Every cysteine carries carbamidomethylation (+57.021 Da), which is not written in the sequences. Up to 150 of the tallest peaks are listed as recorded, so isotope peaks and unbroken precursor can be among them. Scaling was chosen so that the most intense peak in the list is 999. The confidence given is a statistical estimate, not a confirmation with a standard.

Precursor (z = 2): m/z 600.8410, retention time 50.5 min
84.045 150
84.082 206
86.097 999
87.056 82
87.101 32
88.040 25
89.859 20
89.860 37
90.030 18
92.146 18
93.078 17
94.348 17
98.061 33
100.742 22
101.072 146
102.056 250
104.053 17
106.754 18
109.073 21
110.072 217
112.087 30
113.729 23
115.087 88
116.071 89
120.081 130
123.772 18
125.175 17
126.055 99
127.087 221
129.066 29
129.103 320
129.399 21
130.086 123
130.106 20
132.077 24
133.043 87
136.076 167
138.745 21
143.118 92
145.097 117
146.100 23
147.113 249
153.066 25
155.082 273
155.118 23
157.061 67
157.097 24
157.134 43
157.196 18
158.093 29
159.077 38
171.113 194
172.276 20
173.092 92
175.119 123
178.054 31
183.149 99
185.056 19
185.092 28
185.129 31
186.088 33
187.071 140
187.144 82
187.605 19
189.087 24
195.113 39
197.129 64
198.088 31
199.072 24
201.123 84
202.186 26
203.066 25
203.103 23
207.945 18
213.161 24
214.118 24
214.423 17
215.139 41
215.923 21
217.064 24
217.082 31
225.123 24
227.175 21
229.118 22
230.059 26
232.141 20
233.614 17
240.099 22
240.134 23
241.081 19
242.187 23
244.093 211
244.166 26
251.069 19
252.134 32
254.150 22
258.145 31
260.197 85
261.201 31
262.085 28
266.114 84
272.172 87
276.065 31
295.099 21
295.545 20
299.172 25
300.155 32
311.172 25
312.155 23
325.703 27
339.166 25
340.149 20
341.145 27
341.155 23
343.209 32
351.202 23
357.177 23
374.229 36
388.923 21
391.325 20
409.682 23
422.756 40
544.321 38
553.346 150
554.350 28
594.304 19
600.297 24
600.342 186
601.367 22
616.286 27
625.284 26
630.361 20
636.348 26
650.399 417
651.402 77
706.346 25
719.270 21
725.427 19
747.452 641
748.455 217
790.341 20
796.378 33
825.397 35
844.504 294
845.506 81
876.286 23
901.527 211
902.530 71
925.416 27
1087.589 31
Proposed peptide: LGEGPPPPLAPR
Posterior probability: 99%
Next best: none in contention
Chemical formula: C55H89N15O15
Calculated mass: 1199.6663 Da
Precursor mass error: +1.0 ppm
Backbone bonds with an ion: 10 of 11
Order not shown by the fragments: P8-L9
Labelled peaks: 84.05 Imm-E-H2O | 86.10 Imm-L/I | 87.10 Imm-L/I M+1 | 102.06 Imm-E | 112.09 Imm-R-NH3 | 143.12 a2 | 158.09 y1-NH3 | 171.11 b2 | 175.12 y1 | 244.09 internal-GEG | 252.13 internal-GPP | 272.17 y2 | 300.16 b3 | 325.70 y6++ | 339.17 b4-H2O | 341.15 internal-GEGP | 343.21 y3 | 357.18 b4 | 374.23 y7++ | 422.76 y8++ | 553.35 y5 | 554.35 y5 M+1 | 650.40 y6 | 651.40 y6 M+1 | 747.45 y7 | 748.46 y7 M+1 | 844.50 y8 | 845.51 y8 M+1 | 901.53 y9 | 902.53 y9 M+1 | 1087.59 y11

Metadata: The proteins had been digested by trypsin. The mass spectrometer used for acquisition was Q Exactive.